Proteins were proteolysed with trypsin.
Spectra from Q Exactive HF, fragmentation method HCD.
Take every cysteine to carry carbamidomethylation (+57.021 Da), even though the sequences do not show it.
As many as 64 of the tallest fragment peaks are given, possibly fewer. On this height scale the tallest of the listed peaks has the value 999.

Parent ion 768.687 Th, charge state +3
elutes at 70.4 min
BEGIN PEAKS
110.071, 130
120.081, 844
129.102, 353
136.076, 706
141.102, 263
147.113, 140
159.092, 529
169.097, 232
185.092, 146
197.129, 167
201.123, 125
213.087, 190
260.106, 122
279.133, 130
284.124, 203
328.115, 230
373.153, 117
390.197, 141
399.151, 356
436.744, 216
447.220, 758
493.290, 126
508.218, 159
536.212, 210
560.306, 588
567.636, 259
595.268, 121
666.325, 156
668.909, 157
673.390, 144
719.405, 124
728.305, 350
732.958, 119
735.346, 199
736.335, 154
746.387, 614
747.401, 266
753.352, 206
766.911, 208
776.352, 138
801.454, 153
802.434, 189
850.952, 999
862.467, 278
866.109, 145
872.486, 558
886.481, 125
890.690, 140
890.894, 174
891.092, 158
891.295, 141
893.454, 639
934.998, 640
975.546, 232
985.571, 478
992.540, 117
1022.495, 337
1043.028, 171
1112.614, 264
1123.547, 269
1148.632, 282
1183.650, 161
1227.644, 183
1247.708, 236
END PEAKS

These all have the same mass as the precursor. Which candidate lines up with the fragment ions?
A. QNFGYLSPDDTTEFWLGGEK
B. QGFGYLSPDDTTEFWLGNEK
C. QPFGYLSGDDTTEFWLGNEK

QGFGYLSPDDTTEFWLGNEK, choice B. A count of matched b and y ions gives 2 for A, 11 for B and 8 for C.

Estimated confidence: 99%
Marked peaks:
120.08	F immonium
129.10	y1-H2O
136.08	Y immonium
147.11	y1
159.09	W immonium
328.12	internal PDD
373.15	b4-NH3
390.20	y3
447.22	y4
536.21	b5-NH3
560.31	y5
666.33	b6
735.35	b7-H2O
736.34	b7-NH3
746.39	y6
753.35	b7
776.35	y13^2
893.45	y7
1022.50	y8
1123.55	y9